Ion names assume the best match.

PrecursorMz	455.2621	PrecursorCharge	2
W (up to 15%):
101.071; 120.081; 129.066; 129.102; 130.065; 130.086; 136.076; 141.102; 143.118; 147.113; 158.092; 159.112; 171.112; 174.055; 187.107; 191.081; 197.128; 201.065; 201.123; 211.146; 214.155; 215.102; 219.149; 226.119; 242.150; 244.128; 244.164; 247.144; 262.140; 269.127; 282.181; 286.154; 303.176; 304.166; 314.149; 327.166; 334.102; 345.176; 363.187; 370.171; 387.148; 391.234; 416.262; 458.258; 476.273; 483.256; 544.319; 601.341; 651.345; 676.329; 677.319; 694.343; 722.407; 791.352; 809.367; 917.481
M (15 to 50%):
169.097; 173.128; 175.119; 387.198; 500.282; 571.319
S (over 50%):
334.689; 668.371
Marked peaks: 175.119 is y1 +R, 387.198 is y3 +PD, 500.282 is y4 +L, 571.319 is y5 +A, 668.371 is y6 +P, 334.689 is y6^2, 391.234 is y7^2 +I, 129.066 is b2 +GA, 242.150 is b3 +I, 158.092 is y1-NH3, 370.171 is y3-NH3, 483.256 is y4-NH3, 651.345 is y6-NH3, 101.071 is a2, 214.155 is a3, 141.102 is internal PA-CO, 169.097 is internal PA, 211.146 is internal IP, 282.181 is internal AIP
Leading candidate: GAIPALPDR [confident]
Molecular formula: C40H68N12O12
Theoretical neutral mass: 908.5080 Da
Precursor mass error: +1.8 ppm
Intensity explained: 60%
Backbone bonds with an ion: 6 of 8
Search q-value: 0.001
Precursor neutral mass: 908.510 Da
Stretches of unproven order: G1-A2, P7-D8

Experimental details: The sample comes from Marchantia polymorpha. Conditions of this sample: run type: fraction series; material: thallus with rhizoids; pooled conditions: Tak-1, Tak-2, Mpfer-1, Mpmri-1; extract: strong cation exchange fractionation; fraction: SCX fraction 6. The protease here was trypsin. These are HCD spectra acquired on Q Exactive Plus.